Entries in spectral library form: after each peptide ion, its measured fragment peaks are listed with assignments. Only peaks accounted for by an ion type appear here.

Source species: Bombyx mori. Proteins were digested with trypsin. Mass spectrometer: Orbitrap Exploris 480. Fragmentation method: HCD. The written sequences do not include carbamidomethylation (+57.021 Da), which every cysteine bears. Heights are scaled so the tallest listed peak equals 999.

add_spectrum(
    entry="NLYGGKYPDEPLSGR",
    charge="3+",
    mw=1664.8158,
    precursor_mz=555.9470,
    data=[(175.119,92,"y1"),(186.124,222,"GK internal"),(200.140,999,"a2"),(213.087,35,"PD internal"),(221.093,40,"YG internal"),(228.135,157,"b2"),(243.145,138,"GGK internal"),(265.159,59,"y5^2"),(319.174,82,"y3"),(342.130,33,"PDE internal"),(391.199,57,"b3"),(406.210,248,"YGGK internal"),(432.259,60,"y4"),(435.719,48,"y8^2"),(512.286,26,"y5-NH3"),(517.250,31,"y9^2"),(529.311,337,"y5"),(638.323,36,"y12^2"),(640.343,43,"y6-H2O"),(658.354,258,"y6"),(719.852,53,"y13^2"),(720.352,62,"y13^2 iso1"),(773.380,81,"y7"),(852.415,26,"y8-H2O"),(853.421,28,"y8-H2O iso1"),(870.433,932,"y8"),(1033.497,249,"y9")]
)
Probability: 99%

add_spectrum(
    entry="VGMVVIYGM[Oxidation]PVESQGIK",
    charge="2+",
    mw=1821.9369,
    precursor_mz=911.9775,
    data=[(288.138,999,"b3"),(359.211,469,"a4"),(387.207,989,"b4"),(458.282,181,"a5"),(486.276,366,"b5"),(532.313,317,"y5"),(599.366,100,"b6"),(661.352,228,"y6"),(762.417,263,"b7"),(857.475,977,"y8"),(940.513,118,"y9-CH4SO"),(997.534,646,"y10-CH4SO"),(1061.532,583,"y10"),(1160.597,765,"y11-CH4SO"),(1224.596,696,"y11"),(1273.682,485,"y12-CH4SO"),(1337.675,446,"y12"),(1372.748,244,"y13-CH4SO"),(1436.748,211,"y13")]
)
Probability: 99%

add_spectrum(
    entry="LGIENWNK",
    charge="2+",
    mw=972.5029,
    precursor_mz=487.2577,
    data=[(102.055,267,"Imm-E"),(129.103,999,"y1-H2O"),(130.087,519,"y1-NH3"),(143.118,276,"a2"),(147.113,832,"y1"),(159.092,484,"Imm-W"),(171.113,321,"b2"),(261.156,295,"y2"),(447.235,191,"y3"),(561.277,227,"y4"),(690.321,356,"y5"),(803.405,137,"y6"),(860.431,551,"y7")]
)
Probability: 99%

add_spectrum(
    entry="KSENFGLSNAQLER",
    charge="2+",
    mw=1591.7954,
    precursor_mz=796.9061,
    data=[(171.113,37,"GL internal"),(175.119,342,"y1"),(198.124,80,"b2-H2O"),(199.108,37,"b2-NH3"),(216.135,116,"b2"),(217.081,51,"SE internal"),(244.093,38,"EN internal"),(304.162,88,"y2"),(327.167,73,"b3-H2O"),(331.126,66,"SEN internal"),(345.178,147,"b3"),(417.247,84,"y3"),(442.194,169,"b4-NH3"),(459.221,53,"b4"),(545.308,73,"y4"),(578.294,88,"a5"),(589.264,97,"b5-NH3"),(606.289,94,"b5"),(616.343,104,"y5"),(646.282,35,"b6-NH3"),(730.387,147,"y6"),(748.400,44,"a7"),(759.376,33,"b7-NH3"),(776.396,73,"b7"),(787.902,125,"precursor-H2O^2"),(788.398,280,"precursor-NH3^2"),(817.418,541,"y7"),(930.502,206,"y8"),(970.501,48,"y9-NH3"),(987.524,999,"y9"),(1134.593,438,"y10"),(1231.615,33,"y11-NH3"),(1248.636,349,"y11"),(1360.655,41,"y12-NH3"),(1377.682,238,"y12"),(1446.702,48,"y13-H2O"),(1447.692,73,"y13-NH3"),(1464.712,509,"y13")]
)
Probability: 99%

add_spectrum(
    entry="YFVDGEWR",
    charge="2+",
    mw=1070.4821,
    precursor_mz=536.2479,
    data=[(120.081,304,"Imm-F"),(136.076,999,"Imm-Y"),(158.093,66,"y1-NH3"),(175.119,448,"y1"),(283.145,284,"a2"),(311.139,75,"b2"),(361.197,91,"y2"),(547.264,146,"y4"),(662.285,157,"y5"),(761.358,257,"y6"),(908.430,77,"y7")]
)
Probability: 99%